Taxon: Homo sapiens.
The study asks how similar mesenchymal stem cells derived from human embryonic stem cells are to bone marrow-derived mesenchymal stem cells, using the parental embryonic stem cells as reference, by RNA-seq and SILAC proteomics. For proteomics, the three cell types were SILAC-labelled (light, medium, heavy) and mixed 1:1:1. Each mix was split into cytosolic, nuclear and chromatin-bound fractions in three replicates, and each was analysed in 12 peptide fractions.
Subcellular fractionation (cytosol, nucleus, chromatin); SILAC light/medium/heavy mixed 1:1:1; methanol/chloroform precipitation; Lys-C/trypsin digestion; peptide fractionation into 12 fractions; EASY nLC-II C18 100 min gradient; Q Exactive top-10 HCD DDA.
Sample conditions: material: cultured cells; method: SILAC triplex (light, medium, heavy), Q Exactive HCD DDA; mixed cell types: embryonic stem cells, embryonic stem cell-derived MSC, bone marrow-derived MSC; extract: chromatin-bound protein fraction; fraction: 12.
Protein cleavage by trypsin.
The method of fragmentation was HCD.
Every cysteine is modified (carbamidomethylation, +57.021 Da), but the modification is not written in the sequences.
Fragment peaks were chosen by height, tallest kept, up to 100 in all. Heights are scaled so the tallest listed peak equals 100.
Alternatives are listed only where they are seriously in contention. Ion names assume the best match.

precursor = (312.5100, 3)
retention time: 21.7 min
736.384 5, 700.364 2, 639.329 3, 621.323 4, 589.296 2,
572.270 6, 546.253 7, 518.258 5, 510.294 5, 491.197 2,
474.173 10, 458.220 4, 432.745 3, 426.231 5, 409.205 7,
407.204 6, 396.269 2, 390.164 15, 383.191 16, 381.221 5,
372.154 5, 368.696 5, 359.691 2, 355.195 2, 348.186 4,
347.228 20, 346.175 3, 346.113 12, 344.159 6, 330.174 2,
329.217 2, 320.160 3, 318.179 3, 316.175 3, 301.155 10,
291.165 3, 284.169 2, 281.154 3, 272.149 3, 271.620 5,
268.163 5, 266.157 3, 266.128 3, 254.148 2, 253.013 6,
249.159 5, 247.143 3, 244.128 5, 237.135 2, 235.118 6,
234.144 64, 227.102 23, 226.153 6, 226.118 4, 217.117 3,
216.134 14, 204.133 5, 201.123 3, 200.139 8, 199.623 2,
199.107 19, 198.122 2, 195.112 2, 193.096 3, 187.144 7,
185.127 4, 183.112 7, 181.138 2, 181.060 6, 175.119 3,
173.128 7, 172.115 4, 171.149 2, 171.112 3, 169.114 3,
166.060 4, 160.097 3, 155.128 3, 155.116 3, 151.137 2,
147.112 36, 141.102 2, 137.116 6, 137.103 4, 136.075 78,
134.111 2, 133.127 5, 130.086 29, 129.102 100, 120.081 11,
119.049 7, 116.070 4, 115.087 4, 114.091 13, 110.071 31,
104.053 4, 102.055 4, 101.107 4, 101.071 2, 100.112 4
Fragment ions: imm. K (101.11), imm. E (102.06), y1-H2O (129.10), y1-NH3 (130.09), imm. Y (136.08), y1 (147.11), b2-NH3 (183.11), b2 (200.14), y2-H2O (216.13), y2-NH3 (217.12), y2 (234.14), y3-H2O (329.22), y3 (347.23), internal KPE (355.20), y6-H2O 2+ (359.69), y6 2+ (368.70), internal PEY-H2O (372.15), internal PEY (390.16), b4-NH3 (409.21), b4 (426.23), y7 2+ (432.75), y4 (510.29), internal KPEY (518.26), b5-NH3 (572.27), b5 (589.30), y5-H2O (621.32), y5 (639.33), y6 (736.38)
Candidate peptides: {"AKPEYISK": "near certain"}
Modifications: none | Precursor error: -4.5 ppm | Share of listed intensity explained: 54% | Source protein: Nucleolar GTP-binding protein 2 (GNL2, Q13823) | Residues whose order the peaks leave open: none